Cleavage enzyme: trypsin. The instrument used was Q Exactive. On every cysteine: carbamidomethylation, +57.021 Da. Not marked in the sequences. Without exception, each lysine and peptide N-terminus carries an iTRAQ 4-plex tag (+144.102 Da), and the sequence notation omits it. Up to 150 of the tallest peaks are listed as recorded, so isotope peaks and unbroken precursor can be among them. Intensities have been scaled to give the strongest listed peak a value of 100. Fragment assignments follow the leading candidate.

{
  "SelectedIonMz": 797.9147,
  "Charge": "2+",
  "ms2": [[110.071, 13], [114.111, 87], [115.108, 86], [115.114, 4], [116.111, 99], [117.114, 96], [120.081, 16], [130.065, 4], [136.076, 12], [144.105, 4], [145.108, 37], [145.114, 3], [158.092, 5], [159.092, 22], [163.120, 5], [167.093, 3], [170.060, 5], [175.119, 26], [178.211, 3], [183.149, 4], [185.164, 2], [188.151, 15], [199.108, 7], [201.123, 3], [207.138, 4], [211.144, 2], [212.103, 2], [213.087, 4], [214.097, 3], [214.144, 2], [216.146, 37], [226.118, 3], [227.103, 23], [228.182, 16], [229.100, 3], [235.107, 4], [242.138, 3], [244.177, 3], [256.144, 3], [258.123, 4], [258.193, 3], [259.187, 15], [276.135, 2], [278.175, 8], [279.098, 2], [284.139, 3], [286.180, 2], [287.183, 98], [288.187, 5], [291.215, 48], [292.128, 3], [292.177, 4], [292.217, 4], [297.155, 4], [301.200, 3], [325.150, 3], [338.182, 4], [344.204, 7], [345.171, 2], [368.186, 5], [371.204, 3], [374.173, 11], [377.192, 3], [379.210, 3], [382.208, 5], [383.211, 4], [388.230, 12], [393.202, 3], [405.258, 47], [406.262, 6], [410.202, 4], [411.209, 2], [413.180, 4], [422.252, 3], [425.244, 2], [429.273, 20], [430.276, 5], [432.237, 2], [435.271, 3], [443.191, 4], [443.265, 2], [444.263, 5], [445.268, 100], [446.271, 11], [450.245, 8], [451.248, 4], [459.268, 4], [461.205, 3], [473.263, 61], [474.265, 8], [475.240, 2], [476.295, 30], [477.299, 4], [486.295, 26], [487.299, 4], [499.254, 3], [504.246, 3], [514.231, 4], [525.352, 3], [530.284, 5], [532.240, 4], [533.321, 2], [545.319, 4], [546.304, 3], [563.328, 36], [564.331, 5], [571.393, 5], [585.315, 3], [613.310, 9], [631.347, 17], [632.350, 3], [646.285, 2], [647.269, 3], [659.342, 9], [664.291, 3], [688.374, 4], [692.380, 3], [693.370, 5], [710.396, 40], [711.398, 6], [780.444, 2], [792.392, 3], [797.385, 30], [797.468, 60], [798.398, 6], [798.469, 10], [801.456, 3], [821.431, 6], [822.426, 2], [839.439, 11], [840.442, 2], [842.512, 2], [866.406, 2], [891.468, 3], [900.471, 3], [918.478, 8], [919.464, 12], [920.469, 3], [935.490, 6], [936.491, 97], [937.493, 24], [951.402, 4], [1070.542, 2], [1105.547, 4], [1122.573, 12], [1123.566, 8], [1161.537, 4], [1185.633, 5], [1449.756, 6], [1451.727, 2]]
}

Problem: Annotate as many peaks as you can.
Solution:
  114.111 tag reporter
  115.108 tag reporter
  115.114 tag reporter
  116.111 tag reporter
  117.114 tag reporter
  120.081 imm(F)
  145.108 whole tag
  159.092 imm(W)
  188.151 a1
  199.108 int PE-CO
  216.146 b1
  227.103 int PE
  235.107 int FS
  256.144 int WP-CO
  258.123 int AW
  259.187 a2
  284.139 int WP
  287.183 b2
  288.187 b2 iso1
  291.215 y1
  292.217 y1 iso1
  374.173 int PEF
  388.230 y2-NH3
  405.258 y2
  406.262 y2 iso1
  413.180 int WPE
  445.268 a3
  446.271 a3 iso1
  459.268 y3-NH3
  461.205 int PEFS
  473.263 b3
  474.265 b3 iso1
  476.295 y3
  477.299 y3 iso1
  532.240 int PEFSA
  545.319 y4-H2O
  546.304 y4-NH3
  563.328 y4
  564.331 y4 iso1
  631.347 a4
  632.350 a4 iso1
  646.285 int PEFSAN
  659.342 b4
  692.380 y5-H2O
  693.370 y5-NH3
  710.396 y5
  711.398 y5 iso1
  821.431 y6-H2O
  839.439 y6
  840.442 y6 iso1
  918.478 y7-H2O
  919.464 y7-NH3
  920.469 y7-NH3 iso1
  936.491 y7
  937.493 y7 iso1
  1105.547 y8-NH3
  1122.573 y8

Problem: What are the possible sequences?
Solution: AAWWPEFSANK (confidence 0.99)